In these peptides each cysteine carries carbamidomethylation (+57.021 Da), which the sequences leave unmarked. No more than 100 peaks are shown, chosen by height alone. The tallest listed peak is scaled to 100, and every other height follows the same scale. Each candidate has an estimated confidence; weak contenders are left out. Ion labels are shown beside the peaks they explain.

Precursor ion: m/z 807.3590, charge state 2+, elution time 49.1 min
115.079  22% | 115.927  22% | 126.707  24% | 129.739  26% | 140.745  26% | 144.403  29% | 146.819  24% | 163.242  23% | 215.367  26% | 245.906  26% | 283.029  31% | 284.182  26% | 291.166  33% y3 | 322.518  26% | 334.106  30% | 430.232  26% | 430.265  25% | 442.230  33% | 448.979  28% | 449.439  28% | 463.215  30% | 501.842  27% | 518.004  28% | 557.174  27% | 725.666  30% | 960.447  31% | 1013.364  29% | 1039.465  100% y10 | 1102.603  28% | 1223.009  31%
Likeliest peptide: AASMDVSSENPSFGSK
Match confidence: possible, 60%
Observed mass: 1612.703 Da

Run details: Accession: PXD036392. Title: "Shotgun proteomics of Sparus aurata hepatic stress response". The sample under study is from Sparus aurata. The sample was digested using trypsin. Source instrument: Q Exactive.